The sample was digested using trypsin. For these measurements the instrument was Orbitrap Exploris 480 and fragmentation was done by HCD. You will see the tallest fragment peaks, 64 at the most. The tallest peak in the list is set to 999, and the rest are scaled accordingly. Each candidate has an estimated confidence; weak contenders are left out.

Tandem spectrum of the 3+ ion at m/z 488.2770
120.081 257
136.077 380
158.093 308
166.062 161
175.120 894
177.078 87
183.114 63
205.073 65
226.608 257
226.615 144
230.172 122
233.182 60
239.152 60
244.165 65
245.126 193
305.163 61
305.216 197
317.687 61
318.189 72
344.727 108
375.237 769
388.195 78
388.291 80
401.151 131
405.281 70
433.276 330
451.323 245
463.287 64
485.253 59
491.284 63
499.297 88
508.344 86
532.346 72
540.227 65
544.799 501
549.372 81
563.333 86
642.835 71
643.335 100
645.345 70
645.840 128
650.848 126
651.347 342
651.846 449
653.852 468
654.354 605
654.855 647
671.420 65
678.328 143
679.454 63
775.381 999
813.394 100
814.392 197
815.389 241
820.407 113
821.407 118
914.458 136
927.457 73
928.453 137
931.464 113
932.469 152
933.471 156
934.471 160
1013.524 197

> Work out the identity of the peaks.
175.120 y1 | 375.237 y3 | 678.328 y6 | 775.381 y7 | 388.195 y7++ | 433.276 b1 | 532.346 b2 | 344.727 b3++ | 544.799 b7++ | 158.093 y1-NH3 | 245.126 y2-NH3 | 914.458 y8-NH3 | 1013.524 y9-NH3 | 671.420 b3-NH3 | 405.281 a1 | 401.151 PGMD internal | 305.216 cleaved tag

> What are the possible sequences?
[TMTpro]-QVRPGMDLSR (0.99)

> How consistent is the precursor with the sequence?
The calculated value is m/z 488.2755, and the resulting error is +3.1 ppm.

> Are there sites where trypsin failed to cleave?
No, none.